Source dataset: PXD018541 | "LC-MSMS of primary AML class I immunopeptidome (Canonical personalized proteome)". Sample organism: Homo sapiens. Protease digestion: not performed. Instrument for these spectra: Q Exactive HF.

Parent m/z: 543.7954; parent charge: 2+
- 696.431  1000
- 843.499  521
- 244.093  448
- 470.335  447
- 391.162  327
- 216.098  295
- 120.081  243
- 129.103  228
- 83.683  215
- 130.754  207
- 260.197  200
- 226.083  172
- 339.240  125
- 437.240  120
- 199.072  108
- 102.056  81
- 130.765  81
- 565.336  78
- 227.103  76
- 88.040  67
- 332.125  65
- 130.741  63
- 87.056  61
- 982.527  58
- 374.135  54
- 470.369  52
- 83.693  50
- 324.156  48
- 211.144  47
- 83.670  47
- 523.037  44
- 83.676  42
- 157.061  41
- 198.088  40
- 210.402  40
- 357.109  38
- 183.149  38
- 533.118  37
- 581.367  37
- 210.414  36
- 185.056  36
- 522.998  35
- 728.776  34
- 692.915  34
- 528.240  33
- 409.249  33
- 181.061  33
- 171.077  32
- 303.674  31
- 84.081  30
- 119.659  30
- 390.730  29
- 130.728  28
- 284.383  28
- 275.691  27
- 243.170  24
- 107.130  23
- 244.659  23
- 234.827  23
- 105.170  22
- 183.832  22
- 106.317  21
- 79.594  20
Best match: NEFPEPIKL
Confidence: very strong, 99%
Modifications: none; Precursor mass error: +0.5 ppm; Bonds covered: 4 of 8; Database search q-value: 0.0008; From protein: Ras-related protein Rab-7a (RAB7A, P51149); Organism: Homo sapiens; Precursor neutral mass: 1085.576 Da
Matched peaks:
- 84.081: Imm-K-NH3
- 87.056: a1
- 102.056: Imm-E
- 120.081: Imm-F
- 183.149: int. PI-CO
- 211.144: int. PI
- 216.098: a2
- 226.083: b2-H2O
- 227.103: int. PE
- 243.170: y2-NH3
- 244.093: b2
- 260.197: y2
- 324.156: int. PEP
- 339.240: int. PIK
- 374.135: b3-NH3
- 391.162: b3
- 437.240: int. PEPI
- 470.335: y4
- 565.336: int. PEPIK
- 581.367: y5-H2O
- 696.431: y6
- 843.499: y7